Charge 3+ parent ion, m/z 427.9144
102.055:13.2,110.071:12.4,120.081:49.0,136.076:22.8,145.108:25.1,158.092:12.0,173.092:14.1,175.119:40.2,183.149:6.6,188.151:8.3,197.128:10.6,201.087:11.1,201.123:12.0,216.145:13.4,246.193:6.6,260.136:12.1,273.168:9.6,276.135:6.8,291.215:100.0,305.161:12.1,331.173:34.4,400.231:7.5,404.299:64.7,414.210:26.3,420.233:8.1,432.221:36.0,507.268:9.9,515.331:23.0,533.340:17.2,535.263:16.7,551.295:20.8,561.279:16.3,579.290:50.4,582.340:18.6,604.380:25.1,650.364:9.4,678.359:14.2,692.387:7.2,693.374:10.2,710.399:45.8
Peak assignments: 291.215 y1+ +K(+144.10); 404.299 y2+ +L; 533.340 y3+ +E; 604.380 y4+ +A; 216.145 b1+ +(+144.10)-A; 331.173 b2+ +N(+0.98); 432.221 b3+ +T; 579.290 b4+ +F; 678.359 b5+ +V; 515.331 y3-H2O+; 414.210 b3-H2O+; 561.279 b4-H2O+; 188.151 a1+; 551.295 a4+; 650.364 a5+; 173.092 AE-CO internal; 201.087 AE internal; 102.055 imm E; 120.081 imm F; 145.108 intact tag
Possible peptides:
1) (+144.10)-AN(+0.98)TFVAELK(+144.10) [very high, 99%]
Elemental formula: C53[13C]6H96N12[15N]2O17 | Monoisotopic mass: 1280.7220 Da | Mass error: -0.5 ppm | Matched intensity: 67% | Bonds covered: 8 of 8 | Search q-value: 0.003 | Source protein: Malate dehydrogenase, mitochondrial (Mdh2, P08249) | Protein positions: 177-185 | Order not fixed by the main ion series: none

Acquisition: Species: Mus musculus. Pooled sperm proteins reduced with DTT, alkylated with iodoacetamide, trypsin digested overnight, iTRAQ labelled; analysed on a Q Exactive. Conditions of this sample: material: sperm; itraq mix: Cmtm4 knockout and wild type. The digesting enzyme was trypsin. The instrument in this experiment was Q Exactive.